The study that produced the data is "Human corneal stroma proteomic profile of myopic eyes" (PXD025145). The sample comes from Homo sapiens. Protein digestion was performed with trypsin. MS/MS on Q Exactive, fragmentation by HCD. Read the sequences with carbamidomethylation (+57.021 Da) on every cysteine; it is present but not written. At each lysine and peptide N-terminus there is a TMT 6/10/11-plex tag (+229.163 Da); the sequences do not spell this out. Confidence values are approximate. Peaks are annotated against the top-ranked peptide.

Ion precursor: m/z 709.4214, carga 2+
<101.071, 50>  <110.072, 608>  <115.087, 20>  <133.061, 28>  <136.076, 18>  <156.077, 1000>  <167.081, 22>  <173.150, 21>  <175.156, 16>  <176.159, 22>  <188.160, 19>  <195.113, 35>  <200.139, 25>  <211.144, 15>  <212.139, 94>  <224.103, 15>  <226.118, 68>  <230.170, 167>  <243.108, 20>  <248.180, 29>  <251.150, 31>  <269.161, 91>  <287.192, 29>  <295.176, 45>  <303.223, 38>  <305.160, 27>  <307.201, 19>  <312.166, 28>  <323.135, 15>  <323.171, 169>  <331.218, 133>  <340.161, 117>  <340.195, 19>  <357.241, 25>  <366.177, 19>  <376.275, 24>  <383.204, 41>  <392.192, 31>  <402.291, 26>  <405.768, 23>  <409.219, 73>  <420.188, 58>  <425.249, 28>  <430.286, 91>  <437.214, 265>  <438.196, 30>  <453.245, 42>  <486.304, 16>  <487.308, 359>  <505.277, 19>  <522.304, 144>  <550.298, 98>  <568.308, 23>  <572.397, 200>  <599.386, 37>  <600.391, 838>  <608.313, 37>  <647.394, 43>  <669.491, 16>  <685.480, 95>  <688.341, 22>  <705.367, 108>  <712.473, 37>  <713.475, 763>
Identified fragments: 156.077 -> y_1 +H | 269.161 -> y_2 +I | 383.204 -> y_3 +N | 608.313 -> y_5 +PQ | 705.367 -> y_6 +P | 331.218 -> b_1 +T | 430.286 -> b_2 +V | 487.308 -> b_3 +G | 600.391 -> b_4 +L | 713.475 -> b_5 +L | 251.150 -> y_2-H2O | 366.177 -> y_3-NH3 | 688.341 -> y_6-NH3 | 303.223 -> a_1 | 402.291 -> a_2 | 572.397 -> a_4 | 685.480 -> a_5 | 195.113 -> internal-PP | 211.144 -> internal-LP | 226.118 -> internal-PQ | 243.108 -> internal-QN | 323.171 -> internal-PPQ | 340.161 -> internal-PQN | 437.214 -> internal-PPQN | 453.245 -> internal-PQNI | 550.298 -> internal-PPQNI | 101.071 -> imm Q | 110.072 -> imm H | 230.170 -> intact tag
ID: TVGLLPPQNIH - 0.99
Modifications: only the fixed ones | Chemical formula: C62[13C]4H109N16[15N]O17 | Calculated mass: 1416.8292 Da | Organism: Homo sapiens | Observed mass: 1416.828 Da | Order taken from the database: P7-Q8